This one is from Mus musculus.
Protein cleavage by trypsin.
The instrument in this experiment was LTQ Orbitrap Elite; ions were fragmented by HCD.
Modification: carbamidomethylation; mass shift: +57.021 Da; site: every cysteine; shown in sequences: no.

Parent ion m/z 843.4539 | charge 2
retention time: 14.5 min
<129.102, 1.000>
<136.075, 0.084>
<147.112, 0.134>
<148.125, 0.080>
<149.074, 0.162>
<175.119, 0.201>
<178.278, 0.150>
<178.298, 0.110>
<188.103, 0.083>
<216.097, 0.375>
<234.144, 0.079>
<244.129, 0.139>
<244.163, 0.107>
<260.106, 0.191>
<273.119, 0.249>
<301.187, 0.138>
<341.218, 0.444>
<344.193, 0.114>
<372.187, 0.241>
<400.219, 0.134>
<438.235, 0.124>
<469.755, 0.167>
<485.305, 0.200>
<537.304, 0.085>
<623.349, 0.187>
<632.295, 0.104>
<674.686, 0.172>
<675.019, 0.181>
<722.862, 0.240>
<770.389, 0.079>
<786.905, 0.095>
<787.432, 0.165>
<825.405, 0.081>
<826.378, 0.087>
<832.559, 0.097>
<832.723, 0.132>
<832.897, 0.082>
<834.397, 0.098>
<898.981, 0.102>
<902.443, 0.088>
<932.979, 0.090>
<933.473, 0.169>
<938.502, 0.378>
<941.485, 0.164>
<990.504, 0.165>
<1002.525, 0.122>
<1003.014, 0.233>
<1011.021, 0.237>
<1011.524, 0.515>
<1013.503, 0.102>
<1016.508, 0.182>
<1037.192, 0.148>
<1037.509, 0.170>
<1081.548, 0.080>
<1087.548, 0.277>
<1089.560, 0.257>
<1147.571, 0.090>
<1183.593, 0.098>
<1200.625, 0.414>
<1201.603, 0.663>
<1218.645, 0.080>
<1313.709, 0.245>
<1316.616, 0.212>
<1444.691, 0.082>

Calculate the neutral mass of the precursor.
1684.893 Da [(m/z − 1.00728) × 2].

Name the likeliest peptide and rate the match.
IKKDPYTATMVGFSK
Estimated probability: 0.99

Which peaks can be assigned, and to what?
y1-H2O+ 129.102 | imm Y 136.075 | y1+ 147.112 | y2+ 234.144 | y4+ 438.235 | b4+ 485.305 | y5+ 537.304 | y13++ 722.862 | b14++ 770.389 | y14++ 786.905 | y9+ 941.485 | y11-H2O+ 1183.593 | y11+ 1201.603 | y12+ 1316.616 | y13+ 1444.691